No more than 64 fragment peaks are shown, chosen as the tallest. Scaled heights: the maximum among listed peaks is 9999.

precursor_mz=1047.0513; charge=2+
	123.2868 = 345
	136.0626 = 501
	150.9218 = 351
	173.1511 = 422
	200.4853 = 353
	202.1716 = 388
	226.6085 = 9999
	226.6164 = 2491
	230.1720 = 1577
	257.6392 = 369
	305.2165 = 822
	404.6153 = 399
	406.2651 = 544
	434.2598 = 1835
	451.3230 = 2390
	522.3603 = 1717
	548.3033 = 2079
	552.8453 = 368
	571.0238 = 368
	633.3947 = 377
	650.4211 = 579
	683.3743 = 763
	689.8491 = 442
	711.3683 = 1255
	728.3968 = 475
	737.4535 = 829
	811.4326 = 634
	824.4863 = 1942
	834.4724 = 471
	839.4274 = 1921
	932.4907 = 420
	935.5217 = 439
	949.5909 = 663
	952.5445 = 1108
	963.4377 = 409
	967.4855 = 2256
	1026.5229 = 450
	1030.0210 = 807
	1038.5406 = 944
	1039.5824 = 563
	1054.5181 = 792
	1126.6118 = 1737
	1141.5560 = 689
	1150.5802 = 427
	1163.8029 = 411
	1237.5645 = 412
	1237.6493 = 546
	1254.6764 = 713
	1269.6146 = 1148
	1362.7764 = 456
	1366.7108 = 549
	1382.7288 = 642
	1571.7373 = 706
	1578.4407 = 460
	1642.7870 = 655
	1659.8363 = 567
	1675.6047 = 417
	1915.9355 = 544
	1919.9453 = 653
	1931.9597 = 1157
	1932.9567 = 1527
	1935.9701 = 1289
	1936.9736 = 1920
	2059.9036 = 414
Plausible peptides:
#1 (tmtpro)-ENYQQSSQSSQAK(tmtpro): confident, 99%
Mods: a TMTpro tag on the N-terminus and a TMTpro tag on K13
Calculated monoisotopic mass: 2092.0682 Da
Matched intensity: 50%
Cleavages seen: 12 of 12
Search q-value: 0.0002
From protein: BBSome complex member BBS7 (Bbs7, Q8K2G4)
Protein positions: 361-373
Species: Mus musculus
Neutral mass: 2092.088 Da
Fragment annotation: {"y(1)": 451.3230, "y(2)": 522.3603, "y(3)": 650.4211, "y(4)": 737.4535, "y(5)": 824.4863, "y(6)": 952.5445, "y(7)": 1039.5824, "y(8)": 1126.6118, "y(9)": 1254.6764, "y(10)": 1382.7288, "y(12)": 1659.8363, "b(1)": 434.2598, "b(2)": 548.3033, "b(3)": 711.3683, "b(4)": 839.4274, "b(5)": 967.4855, "b(6)": 1054.5181, "b(7)": 1141.5560, "b(8)": 1269.6146, "b(11)": 1571.7373, "b(12)": 1642.7870, "y(3)-NH3": 633.3947, "y(6)-NH3": 935.5217, "y(9)-NH3": 1237.6493, "a(1)": 406.2651, "a(3)": 683.3743, "a(4)": 811.4326, "a(6)": 1026.5229, "parent-NH3^2": 1038.5406, "tag ion": 305.2165}

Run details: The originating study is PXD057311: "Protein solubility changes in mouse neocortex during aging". The sample under study is from Mus musculus. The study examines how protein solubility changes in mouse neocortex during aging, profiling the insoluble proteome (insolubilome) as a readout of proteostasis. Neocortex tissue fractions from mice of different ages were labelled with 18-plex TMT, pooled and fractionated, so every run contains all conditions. Digestion of the proteins employed trypsin. Measured on Orbitrap Exploris 480 (HCD).